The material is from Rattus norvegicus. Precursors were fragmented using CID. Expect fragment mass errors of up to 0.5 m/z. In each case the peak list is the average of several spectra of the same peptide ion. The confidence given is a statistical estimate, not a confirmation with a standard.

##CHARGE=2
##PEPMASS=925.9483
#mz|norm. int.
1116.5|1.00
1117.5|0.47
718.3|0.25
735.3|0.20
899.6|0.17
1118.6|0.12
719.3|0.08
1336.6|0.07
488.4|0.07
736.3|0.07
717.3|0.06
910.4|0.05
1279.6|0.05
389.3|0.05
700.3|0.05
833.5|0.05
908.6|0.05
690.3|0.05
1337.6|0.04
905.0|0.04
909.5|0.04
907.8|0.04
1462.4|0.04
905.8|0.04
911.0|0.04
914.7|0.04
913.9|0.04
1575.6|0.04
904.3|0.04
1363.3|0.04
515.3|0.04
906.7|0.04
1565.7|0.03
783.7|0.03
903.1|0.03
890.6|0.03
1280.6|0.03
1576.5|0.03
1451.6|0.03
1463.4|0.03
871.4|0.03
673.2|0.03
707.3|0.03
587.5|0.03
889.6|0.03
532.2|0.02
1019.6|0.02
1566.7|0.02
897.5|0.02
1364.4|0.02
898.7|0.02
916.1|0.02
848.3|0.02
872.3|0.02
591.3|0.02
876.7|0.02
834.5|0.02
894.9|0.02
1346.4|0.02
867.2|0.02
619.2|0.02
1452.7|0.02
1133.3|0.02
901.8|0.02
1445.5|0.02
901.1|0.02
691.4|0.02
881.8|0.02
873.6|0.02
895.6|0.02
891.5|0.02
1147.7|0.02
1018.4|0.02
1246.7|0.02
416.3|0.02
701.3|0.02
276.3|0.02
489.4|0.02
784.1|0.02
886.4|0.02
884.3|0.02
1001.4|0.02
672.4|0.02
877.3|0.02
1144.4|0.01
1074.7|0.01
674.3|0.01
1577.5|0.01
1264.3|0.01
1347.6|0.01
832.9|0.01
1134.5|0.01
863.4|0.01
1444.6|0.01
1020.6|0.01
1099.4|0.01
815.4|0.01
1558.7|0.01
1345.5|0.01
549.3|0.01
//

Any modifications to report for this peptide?
No modification to report.

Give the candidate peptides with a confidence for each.
VWNDGYPWDMVVITR
Confidence: 99%

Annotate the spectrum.
y3 at 389.3, y4 at 488.4, y4 iso1 at 489.4, b4 at 515.3, y5 at 587.5, y6-H2O at 700.3, a6 at 707.3, b6-H2O at 717.3, y6 or b6-NH3 at 718.3, b6 at 735.3, b6 iso1 at 736.3, y7 at 833.5, y7 iso1 at 834.5, y8 at 1019.6, y8 iso1 at 1020.6, y9 at 1116.5, y9 iso1 at 1117.5, y10 at 1279.6, y10 iso1 at 1280.6, y11 at 1336.6, y11 iso1 at 1337.6, y12 at 1451.6, y12 iso1 at 1452.7, y13 at 1565.7, y13 iso1 at 1566.7, b13 at 1575.6, b13 iso1 at 1576.5

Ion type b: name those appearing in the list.
b4, b6 and b13.

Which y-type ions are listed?
y3, y4, y5, y7, y8, y9, y10, y11, y12 and y13.